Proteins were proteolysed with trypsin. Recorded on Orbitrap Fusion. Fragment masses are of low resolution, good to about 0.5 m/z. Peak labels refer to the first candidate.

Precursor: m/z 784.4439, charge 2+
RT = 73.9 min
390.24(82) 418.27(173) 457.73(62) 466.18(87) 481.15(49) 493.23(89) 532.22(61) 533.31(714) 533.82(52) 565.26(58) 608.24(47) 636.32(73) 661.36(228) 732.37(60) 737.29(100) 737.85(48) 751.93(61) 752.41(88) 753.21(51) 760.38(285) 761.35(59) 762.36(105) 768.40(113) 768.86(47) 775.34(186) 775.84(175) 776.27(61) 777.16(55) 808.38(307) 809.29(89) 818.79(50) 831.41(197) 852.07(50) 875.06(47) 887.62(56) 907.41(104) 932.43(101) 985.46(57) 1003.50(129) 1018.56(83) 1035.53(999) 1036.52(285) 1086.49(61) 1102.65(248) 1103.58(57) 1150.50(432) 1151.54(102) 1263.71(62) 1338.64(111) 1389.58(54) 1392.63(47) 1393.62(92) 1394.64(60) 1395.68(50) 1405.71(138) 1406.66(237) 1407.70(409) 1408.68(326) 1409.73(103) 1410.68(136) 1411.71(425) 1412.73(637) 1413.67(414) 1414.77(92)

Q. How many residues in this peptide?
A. 11 residues long.

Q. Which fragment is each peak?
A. {"a1": 390.24, "b1": 418.27, "y3": 466.18, "b2": 533.31, "y4": 565.26, "y5": 636.32, "b3": 661.36, "a4": 732.37, "y6": 737.29, "b4": 760.38, "b4 M+1": 761.35, "prec-H2O^2+": 775.34, "y7": 808.38, "y7 M+1": 809.29, "b5": 831.41, "y8": 907.41, "b6": 932.43, "b7-H2O": 985.46, "b7": 1003.50, "y9-NH3": 1018.56, "y9": 1035.53, "y9 M+1": 1036.52, "b8": 1102.65, "b8 M+1": 1103.58, "y10": 1150.50, "y10 M+1": 1151.54, "b10": 1393.62, "b10 M+1": 1394.64}

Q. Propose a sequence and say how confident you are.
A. (tmtpro)-LDQVATAVYQR
Estimated probability: 99%

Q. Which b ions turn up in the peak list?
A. b1, b2, b3, b4, b5, b6, b7, b8 and b10.